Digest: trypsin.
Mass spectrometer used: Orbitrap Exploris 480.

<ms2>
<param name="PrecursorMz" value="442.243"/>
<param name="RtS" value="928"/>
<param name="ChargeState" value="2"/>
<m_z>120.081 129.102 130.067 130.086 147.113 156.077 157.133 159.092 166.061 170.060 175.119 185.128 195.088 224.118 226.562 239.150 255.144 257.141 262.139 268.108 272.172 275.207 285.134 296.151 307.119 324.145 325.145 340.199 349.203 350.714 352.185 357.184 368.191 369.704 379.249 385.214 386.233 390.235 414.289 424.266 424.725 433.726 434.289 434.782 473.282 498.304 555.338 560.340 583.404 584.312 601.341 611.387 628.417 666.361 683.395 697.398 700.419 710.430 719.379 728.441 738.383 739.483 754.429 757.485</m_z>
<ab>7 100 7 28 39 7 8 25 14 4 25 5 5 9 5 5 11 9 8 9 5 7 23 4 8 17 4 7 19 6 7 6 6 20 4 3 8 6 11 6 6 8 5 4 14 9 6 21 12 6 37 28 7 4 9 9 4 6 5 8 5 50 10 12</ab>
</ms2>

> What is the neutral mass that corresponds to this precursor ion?
Using (m/z − 1.00728) × 2, the mass is 882.471 Da.

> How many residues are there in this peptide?
7 residues in total.

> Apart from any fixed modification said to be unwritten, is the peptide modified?
None to report.

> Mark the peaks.
147.113 -> y1+ +K, 262.139 -> y2+ +D, 390.235 -> y3+ +K, 560.340 -> y5+ +GI, 697.398 -> y6+ +H, 349.203 -> y6++, 324.145 -> b2+ +WH, 129.102 -> y1-H2O+, 130.086 -> y1-NH3+, 340.199 -> y6-H2O++, 296.151 -> a2+, 433.726 -> parent-NH3++, 159.092 -> imm W

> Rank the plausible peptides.
WHGIKDK [secure, 99%]